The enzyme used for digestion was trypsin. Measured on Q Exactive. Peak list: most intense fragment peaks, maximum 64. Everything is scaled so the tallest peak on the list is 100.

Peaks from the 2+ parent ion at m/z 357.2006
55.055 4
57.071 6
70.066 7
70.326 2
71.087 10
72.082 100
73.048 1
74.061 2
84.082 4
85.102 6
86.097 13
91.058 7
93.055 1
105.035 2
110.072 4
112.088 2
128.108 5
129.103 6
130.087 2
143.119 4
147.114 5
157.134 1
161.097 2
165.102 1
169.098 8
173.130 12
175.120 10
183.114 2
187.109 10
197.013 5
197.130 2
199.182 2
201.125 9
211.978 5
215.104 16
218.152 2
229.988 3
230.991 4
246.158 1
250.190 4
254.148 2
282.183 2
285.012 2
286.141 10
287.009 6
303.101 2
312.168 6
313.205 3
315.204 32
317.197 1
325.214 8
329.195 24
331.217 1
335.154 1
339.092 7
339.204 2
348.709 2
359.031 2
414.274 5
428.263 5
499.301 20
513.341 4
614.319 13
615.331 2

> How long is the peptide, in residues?
It has 7 residues.

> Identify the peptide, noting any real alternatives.
1. VDAVPGR, high

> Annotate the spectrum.
175.120 (y1) | 329.195 (y3) | 428.263 (y4) | 499.301 (y5) | 215.104 (b2) | 286.141 (b3) | 312.168 (y3-NH3) | 187.109 (a2) | 197.130 (internal VP) | 70.066 (immonium P) | 72.082 (immonium V) | 112.088 (immonium R-NH3)

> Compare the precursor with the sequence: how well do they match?
Calculated m/z: 357.2007; error: -0.2 ppm.

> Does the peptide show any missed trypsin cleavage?
Zero missed sites.

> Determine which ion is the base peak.
m/z 72.082 = immonium V; the immonium ion of valine.